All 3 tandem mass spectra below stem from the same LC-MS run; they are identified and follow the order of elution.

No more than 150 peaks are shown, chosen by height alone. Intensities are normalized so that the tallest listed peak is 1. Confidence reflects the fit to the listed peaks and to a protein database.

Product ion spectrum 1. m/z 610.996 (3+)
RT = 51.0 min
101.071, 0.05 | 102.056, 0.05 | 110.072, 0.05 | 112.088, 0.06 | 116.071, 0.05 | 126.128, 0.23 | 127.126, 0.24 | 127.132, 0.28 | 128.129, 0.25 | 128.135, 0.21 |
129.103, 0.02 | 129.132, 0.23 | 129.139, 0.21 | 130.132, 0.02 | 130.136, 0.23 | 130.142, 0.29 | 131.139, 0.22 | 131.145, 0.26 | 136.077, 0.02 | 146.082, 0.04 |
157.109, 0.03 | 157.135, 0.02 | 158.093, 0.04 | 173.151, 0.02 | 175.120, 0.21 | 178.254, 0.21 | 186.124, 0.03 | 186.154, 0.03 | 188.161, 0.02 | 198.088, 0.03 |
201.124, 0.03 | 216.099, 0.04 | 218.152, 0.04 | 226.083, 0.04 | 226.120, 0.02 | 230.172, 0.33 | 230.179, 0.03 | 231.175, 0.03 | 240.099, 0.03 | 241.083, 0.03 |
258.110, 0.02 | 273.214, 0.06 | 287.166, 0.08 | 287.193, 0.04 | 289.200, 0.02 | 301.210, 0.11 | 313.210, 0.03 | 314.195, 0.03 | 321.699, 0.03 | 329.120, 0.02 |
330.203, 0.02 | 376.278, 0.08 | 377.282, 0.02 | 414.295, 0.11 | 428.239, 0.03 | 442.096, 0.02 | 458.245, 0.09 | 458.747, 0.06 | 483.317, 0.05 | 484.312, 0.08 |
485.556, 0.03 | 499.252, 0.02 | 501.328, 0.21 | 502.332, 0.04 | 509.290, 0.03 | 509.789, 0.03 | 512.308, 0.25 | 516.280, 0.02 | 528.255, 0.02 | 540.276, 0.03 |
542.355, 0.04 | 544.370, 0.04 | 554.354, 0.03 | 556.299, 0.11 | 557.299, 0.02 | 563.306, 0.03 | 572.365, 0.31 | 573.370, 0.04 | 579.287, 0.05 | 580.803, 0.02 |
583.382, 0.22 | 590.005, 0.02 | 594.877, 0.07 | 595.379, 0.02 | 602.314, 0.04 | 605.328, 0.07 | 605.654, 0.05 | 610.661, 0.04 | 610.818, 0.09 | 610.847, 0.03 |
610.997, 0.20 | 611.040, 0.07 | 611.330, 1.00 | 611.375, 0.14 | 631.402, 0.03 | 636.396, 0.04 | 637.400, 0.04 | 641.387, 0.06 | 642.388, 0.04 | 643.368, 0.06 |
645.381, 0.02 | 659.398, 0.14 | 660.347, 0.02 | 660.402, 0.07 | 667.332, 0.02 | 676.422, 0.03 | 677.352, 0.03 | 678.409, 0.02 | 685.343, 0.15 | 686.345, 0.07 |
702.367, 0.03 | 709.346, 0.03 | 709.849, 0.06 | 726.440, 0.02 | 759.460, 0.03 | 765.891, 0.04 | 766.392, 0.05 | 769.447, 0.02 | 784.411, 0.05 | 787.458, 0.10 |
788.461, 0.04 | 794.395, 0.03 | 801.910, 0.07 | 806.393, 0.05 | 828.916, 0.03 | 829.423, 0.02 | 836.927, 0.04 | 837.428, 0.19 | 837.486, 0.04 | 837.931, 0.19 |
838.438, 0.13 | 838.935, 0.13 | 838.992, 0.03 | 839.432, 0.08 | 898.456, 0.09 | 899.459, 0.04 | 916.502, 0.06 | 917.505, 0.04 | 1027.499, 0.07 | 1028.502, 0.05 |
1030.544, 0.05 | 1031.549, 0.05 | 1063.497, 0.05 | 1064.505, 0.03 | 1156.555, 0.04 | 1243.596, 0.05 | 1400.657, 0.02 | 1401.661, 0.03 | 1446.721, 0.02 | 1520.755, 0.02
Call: [TMT6plex]-ALSASQENVEQNRR
How sure: very strong
Runners-up: nothing close
PTMs: a TMT 6/10/11-plex tag on the N-terminus
Theoretical neutral mass: 1829.9547 Da
Bond coverage: 11 of 13
Protein: Aminotransferase class I and II (Dhaf_3098, B8G060)
Protein positions: 281-294
Cleavage: one end was not made by the enzyme
Matched peaks:
immonium Q 101.071
immonium E 102.056
immonium R-NH3 112.088
reporter ion 126.128
reporter ion 127.126
reporter ion 127.132
reporter ion 128.129
reporter ion 128.135
reporter ion 129.132
reporter ion 129.139
reporter ion 130.132
reporter ion 130.136
reporter ion 130.142
reporter ion 131.139
reporter ion 131.145
y1-H2O 157.109
y1-NH3 158.093
y1 175.120
internal SQ-H2O 198.088
internal LS 201.124
internal SQ 216.099
tag ion 230.172
tag ion+i 231.175
internal QE-H2O 240.099
internal QE 258.110
a1 273.214
y4(2+) 287.166
b1 301.210
y2-H2O 313.210
y2-NH3 314.195
b2 414.295
y3-NH3 428.239
y7(2+) 458.245
y7(2+)+i 458.747
b3-H2O 483.317
b3 501.328
b3+i 502.332
internal EQNR 528.255
a4 544.370
b4-H2O 554.354
y4-NH3 556.299
y4-NH3+i 557.299
b4 572.365
b4+i 573.370
precursor(3+) 610.997
a5 631.402
b5-H2O 641.387
b5-H2O+i 642.388
b5 659.398
b5+i 660.402
y5-NH3 685.343
y5-NH3+i 686.345
y5 702.367
y12(2+) 709.346
y12(2+)+i 709.849
a6 759.460
y13(2+) 765.891
y13(2+)+i 766.392
b6-H2O 769.447
y6-NH3 784.411
b6 787.458
b6+i 788.461
y7-NH3 898.456
y7-NH3+i 899.459
b7 916.502
b7+i 917.505
y8-NH3 1027.499
y8-NH3+i 1028.502
b8 1030.544
b8+i 1031.549
y12-NH3 1400.657
y12-NH3+i 1401.661

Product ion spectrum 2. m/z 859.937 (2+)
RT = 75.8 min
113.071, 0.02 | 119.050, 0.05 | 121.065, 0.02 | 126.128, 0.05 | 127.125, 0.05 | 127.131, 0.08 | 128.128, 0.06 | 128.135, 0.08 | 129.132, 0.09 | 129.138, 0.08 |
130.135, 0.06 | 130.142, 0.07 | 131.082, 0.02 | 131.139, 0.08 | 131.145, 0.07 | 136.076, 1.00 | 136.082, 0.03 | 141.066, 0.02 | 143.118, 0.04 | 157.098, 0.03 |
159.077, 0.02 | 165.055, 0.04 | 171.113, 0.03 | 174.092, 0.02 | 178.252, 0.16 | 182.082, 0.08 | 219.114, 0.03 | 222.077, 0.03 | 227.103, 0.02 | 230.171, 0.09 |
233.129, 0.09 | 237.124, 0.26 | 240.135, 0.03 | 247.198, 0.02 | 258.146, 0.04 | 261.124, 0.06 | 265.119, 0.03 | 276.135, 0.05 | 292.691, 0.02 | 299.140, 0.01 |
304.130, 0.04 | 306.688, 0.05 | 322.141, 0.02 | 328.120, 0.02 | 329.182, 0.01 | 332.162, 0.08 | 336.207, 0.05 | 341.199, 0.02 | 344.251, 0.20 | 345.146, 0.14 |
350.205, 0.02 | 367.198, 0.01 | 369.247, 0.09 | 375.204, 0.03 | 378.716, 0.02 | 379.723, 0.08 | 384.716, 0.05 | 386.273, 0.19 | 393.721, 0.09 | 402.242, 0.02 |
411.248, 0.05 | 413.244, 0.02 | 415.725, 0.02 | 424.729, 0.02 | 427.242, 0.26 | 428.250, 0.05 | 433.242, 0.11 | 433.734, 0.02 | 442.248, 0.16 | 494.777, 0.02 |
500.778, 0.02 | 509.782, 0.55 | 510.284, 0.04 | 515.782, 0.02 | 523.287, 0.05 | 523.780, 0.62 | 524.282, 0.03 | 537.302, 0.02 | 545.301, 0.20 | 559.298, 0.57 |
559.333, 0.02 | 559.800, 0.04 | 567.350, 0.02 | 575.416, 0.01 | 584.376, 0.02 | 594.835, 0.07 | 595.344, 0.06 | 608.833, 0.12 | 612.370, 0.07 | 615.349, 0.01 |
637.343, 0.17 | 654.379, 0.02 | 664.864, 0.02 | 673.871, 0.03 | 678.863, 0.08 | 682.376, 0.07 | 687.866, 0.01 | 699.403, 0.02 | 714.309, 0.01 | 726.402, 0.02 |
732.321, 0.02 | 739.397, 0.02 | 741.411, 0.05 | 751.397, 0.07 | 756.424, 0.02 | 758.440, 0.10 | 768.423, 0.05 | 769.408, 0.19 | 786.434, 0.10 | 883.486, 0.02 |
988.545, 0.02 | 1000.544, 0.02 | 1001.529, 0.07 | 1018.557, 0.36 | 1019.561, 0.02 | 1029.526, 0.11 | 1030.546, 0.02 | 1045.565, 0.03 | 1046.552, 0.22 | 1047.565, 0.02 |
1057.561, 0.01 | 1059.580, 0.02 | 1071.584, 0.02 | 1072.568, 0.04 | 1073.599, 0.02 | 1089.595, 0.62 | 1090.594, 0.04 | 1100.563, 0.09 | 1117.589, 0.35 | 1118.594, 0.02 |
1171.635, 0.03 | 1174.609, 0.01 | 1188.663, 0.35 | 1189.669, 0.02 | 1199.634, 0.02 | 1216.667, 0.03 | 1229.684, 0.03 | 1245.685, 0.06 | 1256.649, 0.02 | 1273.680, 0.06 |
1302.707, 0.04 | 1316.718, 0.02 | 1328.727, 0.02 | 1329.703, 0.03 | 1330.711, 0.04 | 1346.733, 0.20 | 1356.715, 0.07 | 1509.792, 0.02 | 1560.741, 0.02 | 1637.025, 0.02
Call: [TMT6plex]-RPESSPYAVGTYY
How sure: very strong
Runners-up: nothing close
PTMs: a TMT 6/10/11-plex tag on the N-terminus
Theoretical neutral mass: 1717.8514 Da
Bond coverage: 11 of 12
Protein: Radical SAM domain protein (Dhaf_4919, B8G0H7)
Protein positions: 262-274
Cleavage: one end was not made by the enzyme
Matched peaks:
reporter ion 126.128
reporter ion 127.125
reporter ion 127.131
reporter ion 128.128
reporter ion 128.135
reporter ion 129.132
reporter ion 129.138
reporter ion 130.135
reporter ion 130.142
internal GT-CO 131.082
reporter ion 131.139
reporter ion 131.145
immonium Y 136.076
internal GT-H2O 141.066
internal AV-CO 143.118
internal VG 157.098
internal GT 159.077
internal AV 171.113
y1 182.082
internal PE 227.103
tag ion 230.171
internal PY-CO 233.129
internal TY-CO 237.124
internal VGT-H2O 240.135
internal VGT 258.146
internal PY 261.124
internal TY 265.119
internal GTY-H2O 304.130
internal GTY 322.141
internal AVGT 329.182
internal PYA 332.162
y2 345.146
b1 386.273
b6-H2O(2+) 433.242
b6-NH3(2+) 433.734
b6(2+) 442.248
b7(2+) 523.780
b7(2+)+i 524.282
b8(2+) 559.298
b8(2+)+i 559.800
a3 584.376
b3-NH3 595.344
b9(2+) 608.833
b3 612.370
b10(2+) 637.343
b11-H2O(2+) 678.863
b4-NH3 682.376
b11(2+) 687.866
b4 699.403
a5 758.440
b5-H2O 768.423
b5 786.434
b6 883.486
a7 1018.557
a7+i 1019.561
b7-NH3 1029.526
b7 1046.552
a8 1089.595
a8+i 1090.594
b8-NH3 1100.563
b8 1117.589
b8+i 1118.594
a9 1188.663
a9+i 1189.669
b9-NH3 1199.634
b9 1216.667
a10 1245.685
b10-NH3 1256.649
b10 1273.680
b11-H2O 1356.715

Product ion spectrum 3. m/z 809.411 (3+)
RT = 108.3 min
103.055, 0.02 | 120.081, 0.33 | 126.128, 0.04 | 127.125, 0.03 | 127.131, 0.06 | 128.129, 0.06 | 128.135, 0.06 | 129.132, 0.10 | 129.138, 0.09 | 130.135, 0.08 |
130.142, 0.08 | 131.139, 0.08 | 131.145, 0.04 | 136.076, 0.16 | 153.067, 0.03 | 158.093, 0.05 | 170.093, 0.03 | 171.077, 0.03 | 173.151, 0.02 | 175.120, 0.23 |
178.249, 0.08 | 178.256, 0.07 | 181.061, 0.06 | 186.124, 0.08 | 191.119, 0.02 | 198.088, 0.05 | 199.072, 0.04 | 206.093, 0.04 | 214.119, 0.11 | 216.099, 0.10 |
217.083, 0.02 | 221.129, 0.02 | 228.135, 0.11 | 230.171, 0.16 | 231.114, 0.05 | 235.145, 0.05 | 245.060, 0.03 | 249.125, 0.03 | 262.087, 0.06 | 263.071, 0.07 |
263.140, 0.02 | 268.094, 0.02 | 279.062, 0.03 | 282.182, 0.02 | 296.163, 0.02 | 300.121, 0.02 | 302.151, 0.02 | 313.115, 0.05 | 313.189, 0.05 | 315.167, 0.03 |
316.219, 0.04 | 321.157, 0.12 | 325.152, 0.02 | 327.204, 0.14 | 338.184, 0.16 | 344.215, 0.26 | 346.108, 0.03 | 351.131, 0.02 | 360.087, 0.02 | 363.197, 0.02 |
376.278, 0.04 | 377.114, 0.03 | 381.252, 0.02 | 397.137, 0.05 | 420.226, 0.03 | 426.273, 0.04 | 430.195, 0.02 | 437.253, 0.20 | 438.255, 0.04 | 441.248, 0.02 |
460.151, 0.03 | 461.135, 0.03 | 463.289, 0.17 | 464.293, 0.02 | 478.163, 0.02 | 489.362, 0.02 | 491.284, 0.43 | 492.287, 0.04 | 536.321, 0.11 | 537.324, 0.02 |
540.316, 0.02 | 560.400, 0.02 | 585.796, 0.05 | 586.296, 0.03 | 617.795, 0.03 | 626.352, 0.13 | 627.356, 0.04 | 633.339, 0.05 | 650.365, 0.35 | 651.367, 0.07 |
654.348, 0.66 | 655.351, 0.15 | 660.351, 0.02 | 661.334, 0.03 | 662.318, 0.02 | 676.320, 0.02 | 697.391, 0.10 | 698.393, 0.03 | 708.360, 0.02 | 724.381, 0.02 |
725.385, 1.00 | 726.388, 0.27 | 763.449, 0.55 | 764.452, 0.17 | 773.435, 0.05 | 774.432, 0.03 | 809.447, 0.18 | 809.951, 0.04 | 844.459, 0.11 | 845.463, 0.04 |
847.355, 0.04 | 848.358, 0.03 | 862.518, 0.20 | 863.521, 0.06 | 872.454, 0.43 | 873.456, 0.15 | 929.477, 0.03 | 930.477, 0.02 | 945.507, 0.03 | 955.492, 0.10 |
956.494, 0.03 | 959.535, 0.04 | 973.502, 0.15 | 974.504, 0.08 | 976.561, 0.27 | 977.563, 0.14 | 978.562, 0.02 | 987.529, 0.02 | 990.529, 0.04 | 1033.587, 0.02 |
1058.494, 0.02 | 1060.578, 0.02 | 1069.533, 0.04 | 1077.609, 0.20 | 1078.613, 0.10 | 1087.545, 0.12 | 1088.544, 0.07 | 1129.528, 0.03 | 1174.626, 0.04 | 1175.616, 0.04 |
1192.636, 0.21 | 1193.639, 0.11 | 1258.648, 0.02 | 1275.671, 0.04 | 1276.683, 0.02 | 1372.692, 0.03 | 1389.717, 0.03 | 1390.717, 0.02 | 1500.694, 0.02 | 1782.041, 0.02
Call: [TMT6plex]-NFYAFTNM[Oxidation]DTNVINVVYR
How sure: very strong
Runners-up: nothing close
PTMs: a TMT 6/10/11-plex tag on the N-terminus and oxidation on M8
Theoretical neutral mass: 2425.1939 Da
Bond coverage: 17 of 17
Protein: Ribosome hibernation promoting factor (hpf, B8FYZ1)
Protein positions: 145-162
Cleavage: one end was not made by the enzyme
Matched peaks:
immonium F 120.081
reporter ion 126.128
reporter ion 127.125
reporter ion 127.131
reporter ion 128.129
reporter ion 128.135
reporter ion 129.132
reporter ion 129.138
reporter ion 130.135
reporter ion 130.142
reporter ion 131.139
reporter ion 131.145
immonium Y 136.076
y1-NH3 158.093
y1 175.120
internal NV-CO 186.124
internal TN-H2O 198.088
internal DT-H2O 199.072
internal NV 214.119
internal TN 216.099
internal DT 217.083
internal FT-CO 221.129
internal IN 228.135
tag ion 230.171
internal FT-H2O 231.114
internal VY-CO 235.145
internal FT 249.125
internal NM[Oxidation] 262.087
internal M[Oxidation]D 263.071
internal VY 263.140
internal NVV 313.189
internal TNV 315.167
a1 316.219
y2-NH3 321.157
internal NVI 327.204
y2 338.184
b1 344.215
internal NM[Oxidation]D 377.114
y3-NH3 420.226
internal VINV 426.273
internal DTNV 430.195
y3 437.253
y3+i 438.255
internal NVIN 441.248
a2 463.289
a2+i 464.293
internal TNM[Oxidation]D 478.163
b2 491.284
b2+i 492.287
y4 536.321
y4+i 537.324
a3 626.352
a3+i 627.356
y5-NH3 633.339
y5 650.365
y5+i 651.367
b3 654.348
b3+i 655.351
y11-H2O(2+) 661.334
a4 697.391
a4+i 698.393
b4-NH3 708.360
b4 725.385
b4+i 726.388
y6 763.449
y6+i 764.452
a5 844.459
a5+i 845.463
y7 862.518
y7+i 863.521
b5 872.454
b5+i 873.456
a6 945.507
b6-H2O 955.492
b6-H2O+i 956.494
y8-NH3 959.535
b6 973.502
b6+i 974.504
y8 976.561
y8+i 977.563
y8+2i 978.562
y9-NH3 1060.578
b7-H2O 1069.533
y9 1077.609
y9+i 1078.613
b7 1087.545
b7+i 1088.544
y10-H2O 1174.626
y10-NH3 1175.616
y10 1192.636
y10+i 1193.639
y11-CH4SO 1275.671
y11-CH4SO+i 1276.683
y12-CH4SO 1389.717
y12-CH4SO+i 1390.717
b11-CH4SO 1500.694

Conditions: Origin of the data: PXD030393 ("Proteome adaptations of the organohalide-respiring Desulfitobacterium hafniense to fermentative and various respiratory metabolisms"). The sample comes from Desulfitobacterium hafniense DCB-2. Conditions of this sample: strain: DCB-2; material: cells; extract: OFF-Gel peptide fraction; fraction: 07. Protease for the digest: trypsin. Fragmentation by HCD; spectra measured on Orbitrap Fusion Lumos.